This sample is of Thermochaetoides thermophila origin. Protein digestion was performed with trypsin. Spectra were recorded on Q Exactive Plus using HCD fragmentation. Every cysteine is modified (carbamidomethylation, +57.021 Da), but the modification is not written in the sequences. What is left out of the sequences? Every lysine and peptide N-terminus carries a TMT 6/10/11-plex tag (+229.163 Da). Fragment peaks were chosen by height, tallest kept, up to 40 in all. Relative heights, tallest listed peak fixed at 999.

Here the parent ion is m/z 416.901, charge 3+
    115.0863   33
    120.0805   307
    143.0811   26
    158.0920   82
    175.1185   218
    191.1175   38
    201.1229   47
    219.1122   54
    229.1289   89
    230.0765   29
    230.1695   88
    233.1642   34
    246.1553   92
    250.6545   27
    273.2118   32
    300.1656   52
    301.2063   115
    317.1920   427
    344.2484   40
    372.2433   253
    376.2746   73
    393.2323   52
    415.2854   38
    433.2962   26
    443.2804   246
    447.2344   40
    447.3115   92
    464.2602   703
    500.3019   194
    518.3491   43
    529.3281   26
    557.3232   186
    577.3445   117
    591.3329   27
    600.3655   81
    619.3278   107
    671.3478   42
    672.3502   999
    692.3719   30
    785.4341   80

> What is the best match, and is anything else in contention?
AAAGGDLFAAR - near certain

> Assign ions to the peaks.
ion	m/z
int(AA-CO)	115.0863
imm(F)	120.0805
int(AA)	143.0811
y1-NH3	158.0920
y1	175.1185
int(FA-CO)	191.1175
int(FA)	219.1122
y2-NH3	229.1289
int(GGD)	230.0765
cleaved tag	230.1695
y2	246.1553
a1	273.2118
y3-NH3	300.1656
b1	301.2063
y3	317.1920
a2	344.2484
b2	372.2433
a3	415.2854
b3	443.2804
y4-NH3	447.2344
y4	464.2602
b4	500.3019
a5	529.3281
b5	557.3232
y5	577.3445
b6	672.3502
y6	692.3719
b7	785.4341